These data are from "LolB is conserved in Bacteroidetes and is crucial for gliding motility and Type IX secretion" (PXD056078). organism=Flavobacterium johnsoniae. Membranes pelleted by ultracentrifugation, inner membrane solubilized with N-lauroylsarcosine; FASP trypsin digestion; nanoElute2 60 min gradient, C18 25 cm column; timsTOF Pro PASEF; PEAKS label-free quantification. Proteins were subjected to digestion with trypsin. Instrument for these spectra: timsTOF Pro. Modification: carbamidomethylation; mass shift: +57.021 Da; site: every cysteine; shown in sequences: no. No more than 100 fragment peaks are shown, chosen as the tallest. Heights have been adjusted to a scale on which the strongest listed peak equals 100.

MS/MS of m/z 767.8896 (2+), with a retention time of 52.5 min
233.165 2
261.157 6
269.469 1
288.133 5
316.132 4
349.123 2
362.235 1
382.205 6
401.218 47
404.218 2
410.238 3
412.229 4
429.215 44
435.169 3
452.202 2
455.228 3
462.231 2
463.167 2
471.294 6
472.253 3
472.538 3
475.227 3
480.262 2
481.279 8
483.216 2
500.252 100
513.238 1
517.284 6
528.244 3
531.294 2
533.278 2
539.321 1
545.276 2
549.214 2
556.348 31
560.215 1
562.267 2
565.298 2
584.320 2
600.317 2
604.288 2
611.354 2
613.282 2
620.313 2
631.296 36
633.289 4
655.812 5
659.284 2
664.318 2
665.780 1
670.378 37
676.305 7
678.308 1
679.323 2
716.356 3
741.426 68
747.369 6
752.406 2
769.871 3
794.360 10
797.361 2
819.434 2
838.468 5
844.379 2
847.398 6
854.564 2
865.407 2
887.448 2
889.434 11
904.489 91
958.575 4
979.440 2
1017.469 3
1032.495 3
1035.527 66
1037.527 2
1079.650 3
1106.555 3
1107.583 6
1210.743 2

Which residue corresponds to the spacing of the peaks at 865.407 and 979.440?
The residue mass of asparagine (N) is 114.043, which matches the gap of 114.033.

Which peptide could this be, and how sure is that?
1. (pyro)-QGFLAMYANPVVNK, high

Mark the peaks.
y2+: 261.16
a3+: 288.13
b3+: 316.13
a4+: 401.22
b4+: 429.22
b5-NH3+: 483.22
b5+: 500.25
y5-NH3+: 539.32
y10-NH3++: 545.28
y5+: 556.35
b6-H2O+: 613.28
b6+: 631.30
y6+: 670.38
y7+: 741.43
b7+: 794.36
b8+: 865.41
y8-NH3+: 887.45
y8+: 904.49
b9+: 979.44
y9+: 1035.53
y10+: 1106.56